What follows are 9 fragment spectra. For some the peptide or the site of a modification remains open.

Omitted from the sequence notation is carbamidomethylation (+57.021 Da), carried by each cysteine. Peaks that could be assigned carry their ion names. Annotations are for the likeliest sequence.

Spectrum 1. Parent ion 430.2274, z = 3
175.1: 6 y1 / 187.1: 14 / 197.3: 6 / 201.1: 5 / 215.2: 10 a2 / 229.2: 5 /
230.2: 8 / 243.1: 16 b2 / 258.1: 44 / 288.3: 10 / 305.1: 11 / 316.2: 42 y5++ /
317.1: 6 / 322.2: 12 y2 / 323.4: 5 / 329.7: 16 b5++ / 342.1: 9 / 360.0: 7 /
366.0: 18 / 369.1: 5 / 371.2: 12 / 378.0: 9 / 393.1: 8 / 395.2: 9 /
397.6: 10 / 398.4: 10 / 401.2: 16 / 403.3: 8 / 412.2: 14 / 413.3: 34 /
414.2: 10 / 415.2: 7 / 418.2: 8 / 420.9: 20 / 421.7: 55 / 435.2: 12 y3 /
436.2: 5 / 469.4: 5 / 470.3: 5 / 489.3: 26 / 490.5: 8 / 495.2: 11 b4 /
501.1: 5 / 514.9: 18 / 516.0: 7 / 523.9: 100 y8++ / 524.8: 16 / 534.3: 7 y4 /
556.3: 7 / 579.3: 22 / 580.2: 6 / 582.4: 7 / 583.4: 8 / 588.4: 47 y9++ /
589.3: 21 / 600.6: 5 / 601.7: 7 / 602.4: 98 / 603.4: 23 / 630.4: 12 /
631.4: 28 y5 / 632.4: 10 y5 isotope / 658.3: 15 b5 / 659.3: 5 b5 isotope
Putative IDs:
- LEN(deam)HYPVLFR (98%)
Modified residues: deamidation on N3
Mass error: -0.6 ppm
Bonds covered: 8 of 9
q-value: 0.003

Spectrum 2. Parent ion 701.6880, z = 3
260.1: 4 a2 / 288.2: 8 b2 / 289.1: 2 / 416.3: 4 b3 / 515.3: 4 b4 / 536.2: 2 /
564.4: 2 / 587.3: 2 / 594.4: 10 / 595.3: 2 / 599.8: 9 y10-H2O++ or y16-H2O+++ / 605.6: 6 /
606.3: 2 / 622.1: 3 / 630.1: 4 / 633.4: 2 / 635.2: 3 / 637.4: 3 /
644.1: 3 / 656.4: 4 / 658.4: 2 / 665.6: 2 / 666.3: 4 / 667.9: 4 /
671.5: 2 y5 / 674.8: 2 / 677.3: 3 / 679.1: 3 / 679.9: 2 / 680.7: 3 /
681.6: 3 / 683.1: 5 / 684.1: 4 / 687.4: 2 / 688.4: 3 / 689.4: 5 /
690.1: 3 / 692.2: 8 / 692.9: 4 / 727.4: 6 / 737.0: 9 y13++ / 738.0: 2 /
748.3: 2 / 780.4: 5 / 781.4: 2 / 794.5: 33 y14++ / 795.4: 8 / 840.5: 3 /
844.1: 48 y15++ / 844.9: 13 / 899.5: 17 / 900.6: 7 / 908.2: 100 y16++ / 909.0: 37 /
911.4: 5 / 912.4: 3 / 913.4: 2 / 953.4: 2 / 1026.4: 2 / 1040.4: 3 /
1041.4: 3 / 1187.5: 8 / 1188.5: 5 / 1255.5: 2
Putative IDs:
- TWQVDAANFLIDGHYPVR selected as M+1 (85%)
- something else (15%)
Modified residues: none
Bonds covered: 5 of 17
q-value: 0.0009

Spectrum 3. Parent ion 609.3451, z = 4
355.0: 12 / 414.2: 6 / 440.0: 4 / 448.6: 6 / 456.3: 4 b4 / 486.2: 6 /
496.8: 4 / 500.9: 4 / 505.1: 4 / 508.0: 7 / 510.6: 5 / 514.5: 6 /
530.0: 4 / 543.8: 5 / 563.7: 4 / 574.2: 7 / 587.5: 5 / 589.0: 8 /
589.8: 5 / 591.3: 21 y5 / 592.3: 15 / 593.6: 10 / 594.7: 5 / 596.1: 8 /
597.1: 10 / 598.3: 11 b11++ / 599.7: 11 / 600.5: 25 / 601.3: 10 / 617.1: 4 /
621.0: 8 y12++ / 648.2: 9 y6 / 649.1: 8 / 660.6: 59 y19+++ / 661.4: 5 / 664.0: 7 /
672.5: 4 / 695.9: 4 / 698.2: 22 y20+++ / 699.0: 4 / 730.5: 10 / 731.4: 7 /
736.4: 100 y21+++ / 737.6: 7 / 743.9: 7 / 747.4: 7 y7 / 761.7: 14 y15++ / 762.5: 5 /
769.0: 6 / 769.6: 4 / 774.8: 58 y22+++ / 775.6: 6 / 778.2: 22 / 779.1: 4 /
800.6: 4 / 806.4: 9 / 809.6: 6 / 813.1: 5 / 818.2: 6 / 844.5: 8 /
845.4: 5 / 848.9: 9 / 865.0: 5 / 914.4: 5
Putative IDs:
- LDNLEATRPAIPVLLAVGAVHQH (99%)
Modified residues: none
Mass error: +0.8 ppm
Bonds covered: 9 of 22
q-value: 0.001

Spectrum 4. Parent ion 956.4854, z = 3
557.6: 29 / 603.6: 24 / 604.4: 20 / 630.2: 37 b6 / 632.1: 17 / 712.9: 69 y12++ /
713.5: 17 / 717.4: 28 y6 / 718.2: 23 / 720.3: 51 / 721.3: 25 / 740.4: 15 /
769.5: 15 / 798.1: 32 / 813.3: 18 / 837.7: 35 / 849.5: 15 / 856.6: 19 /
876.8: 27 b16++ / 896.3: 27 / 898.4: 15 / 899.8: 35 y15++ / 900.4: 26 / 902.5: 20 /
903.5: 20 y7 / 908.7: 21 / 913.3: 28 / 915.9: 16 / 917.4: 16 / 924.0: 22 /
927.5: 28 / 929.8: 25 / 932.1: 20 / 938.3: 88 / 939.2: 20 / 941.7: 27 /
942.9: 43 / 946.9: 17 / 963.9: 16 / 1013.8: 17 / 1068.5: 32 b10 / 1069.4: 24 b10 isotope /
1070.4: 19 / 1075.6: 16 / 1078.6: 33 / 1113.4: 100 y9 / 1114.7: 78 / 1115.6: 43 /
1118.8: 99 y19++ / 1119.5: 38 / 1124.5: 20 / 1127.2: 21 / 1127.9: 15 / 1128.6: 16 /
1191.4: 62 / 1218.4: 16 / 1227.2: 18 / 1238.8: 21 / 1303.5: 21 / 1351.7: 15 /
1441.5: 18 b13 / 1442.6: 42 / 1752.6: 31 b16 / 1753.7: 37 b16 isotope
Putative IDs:
- GGIWSEPEVIDEEPDVPLWNPVLFK selected as M+2 (90%)
Modified residues: none
Bonds covered: 6 of 24
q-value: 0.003

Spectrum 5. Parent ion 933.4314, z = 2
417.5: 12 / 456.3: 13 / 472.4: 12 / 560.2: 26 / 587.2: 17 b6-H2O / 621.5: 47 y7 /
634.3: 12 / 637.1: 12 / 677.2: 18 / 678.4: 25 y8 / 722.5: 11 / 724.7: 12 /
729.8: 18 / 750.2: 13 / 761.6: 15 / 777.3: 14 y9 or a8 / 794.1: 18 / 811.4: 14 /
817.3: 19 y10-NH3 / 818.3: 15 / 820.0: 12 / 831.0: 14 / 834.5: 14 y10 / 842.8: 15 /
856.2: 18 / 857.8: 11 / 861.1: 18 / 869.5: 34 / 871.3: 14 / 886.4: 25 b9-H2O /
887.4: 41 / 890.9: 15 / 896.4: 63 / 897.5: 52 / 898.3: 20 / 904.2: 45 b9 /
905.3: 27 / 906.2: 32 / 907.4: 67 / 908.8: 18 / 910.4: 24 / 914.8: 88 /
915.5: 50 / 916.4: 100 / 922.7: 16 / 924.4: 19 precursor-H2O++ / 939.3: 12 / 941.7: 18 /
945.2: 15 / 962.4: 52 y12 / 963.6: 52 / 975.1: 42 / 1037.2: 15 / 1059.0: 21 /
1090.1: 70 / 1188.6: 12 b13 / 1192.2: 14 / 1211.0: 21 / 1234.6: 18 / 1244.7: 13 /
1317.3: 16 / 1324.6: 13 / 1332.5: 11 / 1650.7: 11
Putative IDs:
- MVGESTEAVGAGVGGGSSN(deam)AK (70%)
- something else (30%)

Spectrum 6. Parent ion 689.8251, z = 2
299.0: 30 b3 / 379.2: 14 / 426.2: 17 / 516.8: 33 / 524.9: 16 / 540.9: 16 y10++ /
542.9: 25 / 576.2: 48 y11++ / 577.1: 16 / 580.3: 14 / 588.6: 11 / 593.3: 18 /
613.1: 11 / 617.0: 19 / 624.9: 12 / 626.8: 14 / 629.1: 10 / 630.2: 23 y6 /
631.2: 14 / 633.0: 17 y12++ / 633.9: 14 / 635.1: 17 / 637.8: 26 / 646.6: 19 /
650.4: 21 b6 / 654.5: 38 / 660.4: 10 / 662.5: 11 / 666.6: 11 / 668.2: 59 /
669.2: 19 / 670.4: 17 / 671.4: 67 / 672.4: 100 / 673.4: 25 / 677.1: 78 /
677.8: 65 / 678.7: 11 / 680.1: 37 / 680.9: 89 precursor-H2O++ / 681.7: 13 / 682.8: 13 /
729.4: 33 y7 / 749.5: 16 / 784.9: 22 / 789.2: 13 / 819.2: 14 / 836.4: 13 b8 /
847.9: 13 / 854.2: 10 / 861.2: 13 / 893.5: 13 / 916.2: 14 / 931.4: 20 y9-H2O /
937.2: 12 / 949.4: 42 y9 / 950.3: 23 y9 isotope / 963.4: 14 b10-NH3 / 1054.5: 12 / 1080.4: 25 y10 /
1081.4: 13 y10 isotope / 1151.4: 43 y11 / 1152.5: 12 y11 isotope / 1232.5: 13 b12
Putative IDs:
- NIAMGYVSSGN(deam)HK (80%)
- something else (20%)

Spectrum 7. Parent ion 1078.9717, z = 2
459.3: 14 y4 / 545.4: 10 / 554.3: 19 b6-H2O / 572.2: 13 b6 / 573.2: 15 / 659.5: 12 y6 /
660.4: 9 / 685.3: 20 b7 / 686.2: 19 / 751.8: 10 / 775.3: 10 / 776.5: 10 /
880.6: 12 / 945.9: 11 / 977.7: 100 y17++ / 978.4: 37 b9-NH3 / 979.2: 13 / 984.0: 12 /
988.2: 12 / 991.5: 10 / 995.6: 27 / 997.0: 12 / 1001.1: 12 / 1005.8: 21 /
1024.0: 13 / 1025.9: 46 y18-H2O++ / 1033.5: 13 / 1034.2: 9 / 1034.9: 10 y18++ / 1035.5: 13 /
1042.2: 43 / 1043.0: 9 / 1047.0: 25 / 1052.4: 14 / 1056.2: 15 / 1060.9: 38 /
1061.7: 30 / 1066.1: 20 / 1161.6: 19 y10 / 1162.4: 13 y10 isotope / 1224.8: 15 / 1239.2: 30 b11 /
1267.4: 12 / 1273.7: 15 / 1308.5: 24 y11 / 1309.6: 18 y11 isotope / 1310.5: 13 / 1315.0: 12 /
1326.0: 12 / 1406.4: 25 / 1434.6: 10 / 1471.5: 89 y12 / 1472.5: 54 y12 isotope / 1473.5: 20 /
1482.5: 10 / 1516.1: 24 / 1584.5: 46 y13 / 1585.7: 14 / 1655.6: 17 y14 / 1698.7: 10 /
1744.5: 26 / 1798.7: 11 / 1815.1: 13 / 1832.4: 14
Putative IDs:
- SDPNSAIYM(ox)EDEEAEVNVK selected as M+1 (99%)
Modified residues: oxidation on M9
Bonds covered: 10 of 18
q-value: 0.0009

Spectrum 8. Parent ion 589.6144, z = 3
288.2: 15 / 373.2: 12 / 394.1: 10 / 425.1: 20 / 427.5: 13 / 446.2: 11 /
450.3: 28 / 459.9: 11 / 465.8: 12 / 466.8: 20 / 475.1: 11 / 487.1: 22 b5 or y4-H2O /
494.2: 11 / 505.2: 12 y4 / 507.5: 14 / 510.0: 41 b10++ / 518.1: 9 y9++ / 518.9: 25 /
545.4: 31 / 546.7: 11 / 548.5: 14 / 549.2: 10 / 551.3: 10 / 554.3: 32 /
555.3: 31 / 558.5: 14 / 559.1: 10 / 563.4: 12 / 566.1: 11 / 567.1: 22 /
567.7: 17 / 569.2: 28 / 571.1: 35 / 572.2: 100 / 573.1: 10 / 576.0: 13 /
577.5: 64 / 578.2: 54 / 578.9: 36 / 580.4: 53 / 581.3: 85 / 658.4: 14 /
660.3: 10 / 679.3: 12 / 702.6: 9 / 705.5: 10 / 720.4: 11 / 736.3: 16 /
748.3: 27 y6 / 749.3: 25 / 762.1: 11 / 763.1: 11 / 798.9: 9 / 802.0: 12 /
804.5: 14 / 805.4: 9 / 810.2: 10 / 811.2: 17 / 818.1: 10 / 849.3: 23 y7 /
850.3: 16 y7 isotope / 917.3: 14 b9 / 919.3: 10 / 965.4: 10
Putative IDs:
- KTGAELMSVTNEDENK selected as M+1 (98%)
Modified residues: none
Bonds covered: 4 of 15
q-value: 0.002

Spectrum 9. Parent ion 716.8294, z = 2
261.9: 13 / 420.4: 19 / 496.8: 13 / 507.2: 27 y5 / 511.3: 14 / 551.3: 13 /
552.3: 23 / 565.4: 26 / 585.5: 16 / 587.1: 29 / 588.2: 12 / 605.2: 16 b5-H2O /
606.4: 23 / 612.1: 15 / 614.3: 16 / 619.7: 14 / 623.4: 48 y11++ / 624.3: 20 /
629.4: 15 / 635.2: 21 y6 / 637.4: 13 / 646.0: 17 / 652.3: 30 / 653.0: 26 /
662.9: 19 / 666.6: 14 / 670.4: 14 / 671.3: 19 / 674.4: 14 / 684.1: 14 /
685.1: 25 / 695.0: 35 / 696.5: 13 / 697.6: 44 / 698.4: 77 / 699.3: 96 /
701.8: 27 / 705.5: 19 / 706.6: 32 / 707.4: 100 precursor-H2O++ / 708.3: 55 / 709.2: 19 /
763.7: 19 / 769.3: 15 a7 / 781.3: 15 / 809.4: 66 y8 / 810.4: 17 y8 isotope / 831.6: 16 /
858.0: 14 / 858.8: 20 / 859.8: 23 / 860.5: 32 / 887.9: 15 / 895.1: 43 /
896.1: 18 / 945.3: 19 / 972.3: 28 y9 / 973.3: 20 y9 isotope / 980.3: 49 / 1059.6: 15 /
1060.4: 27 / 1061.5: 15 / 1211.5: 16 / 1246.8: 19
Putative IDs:
- VSWSYSSQSSASR selected as M+1 (99%)
Modified residues: none
Bonds covered: 5 of 12
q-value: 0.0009

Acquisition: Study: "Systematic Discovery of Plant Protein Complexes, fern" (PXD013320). Organism: Ceratopteris richardii. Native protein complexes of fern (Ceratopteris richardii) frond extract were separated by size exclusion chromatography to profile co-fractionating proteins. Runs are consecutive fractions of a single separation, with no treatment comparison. Proteolysis: trypsin. Measurements were performed with Orbitrap Fusion as the instrument. The fragment scans are low resolution (about ±0.5 m/z).